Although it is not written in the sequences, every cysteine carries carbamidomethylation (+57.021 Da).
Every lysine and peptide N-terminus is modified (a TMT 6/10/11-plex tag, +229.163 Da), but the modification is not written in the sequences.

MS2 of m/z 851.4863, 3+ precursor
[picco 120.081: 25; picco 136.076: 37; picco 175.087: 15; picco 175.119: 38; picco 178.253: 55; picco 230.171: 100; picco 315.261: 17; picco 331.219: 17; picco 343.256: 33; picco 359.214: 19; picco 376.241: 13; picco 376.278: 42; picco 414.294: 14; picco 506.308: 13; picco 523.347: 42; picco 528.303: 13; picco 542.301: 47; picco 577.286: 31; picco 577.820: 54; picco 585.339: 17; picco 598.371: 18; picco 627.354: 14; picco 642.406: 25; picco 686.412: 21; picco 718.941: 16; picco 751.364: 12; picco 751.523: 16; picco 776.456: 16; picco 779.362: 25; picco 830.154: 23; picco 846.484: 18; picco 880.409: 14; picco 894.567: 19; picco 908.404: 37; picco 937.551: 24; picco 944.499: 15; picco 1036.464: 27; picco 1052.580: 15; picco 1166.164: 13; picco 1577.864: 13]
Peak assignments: 175.119 y1, 230.171 intact tag, 315.261 a1, 343.256 b1, 414.294 b2, 585.339 y5, 642.406 b4, 718.941 b11²⁺, 776.456 b12²⁺, 830.154 parent-CH4SO³⁺, 894.567 b6-NH3, 937.551 y9-CH4SO, 1052.580 y10-CH4SO, 1577.864 y15-CH4SO
Proposed sequence: IAVELRPTVLDDM[+15.9949]GLVPAIER 0.90
Mods: oxidation on M13; Molecular formula: C110[13C]4H195N28[15N]O34S; Theoretical neutral mass: 2551.4246 Da; Precursor error: +4.9 ppm; Bond coverage: 7 of 20; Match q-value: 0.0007; Species: Desulfitobacterium hafniense; Measured neutral mass: 2551.437 Da

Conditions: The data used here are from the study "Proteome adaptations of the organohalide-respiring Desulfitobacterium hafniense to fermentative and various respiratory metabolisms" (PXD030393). The sample was sourced from Desulfitobacterium hafniense DCB-2. The sample: strain: DCB-2; material: cells; extract: OFF-Gel peptide fraction; fraction: 01. The proteins underwent trypsin digestion. The instrument in this experiment was Orbitrap Fusion Lumos; ions were fragmented by HCD.